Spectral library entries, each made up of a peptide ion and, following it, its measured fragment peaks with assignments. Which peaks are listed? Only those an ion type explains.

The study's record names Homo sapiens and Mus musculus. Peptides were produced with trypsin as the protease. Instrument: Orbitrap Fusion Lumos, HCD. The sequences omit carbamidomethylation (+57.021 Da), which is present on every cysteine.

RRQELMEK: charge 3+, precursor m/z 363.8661
(797.407 165) b6-NH3
(683.394 82) b5
(666.369 319) b5-NH3
(553.285 321) b4-NH3
(472.243 348) b7++
(424.242 97) b3-NH3
(407.722 376) b6++
(407.196 62) y3
(342.201 504) b5++
(313.210 65) b2
(285.659 999) b4++
(277.146 84) b4-NH3++
(258.145 394) y2-H2O
(221.138 56) b3++
(157.108 57) b2++
(147.113 671) y1
Estimated probability: 0.99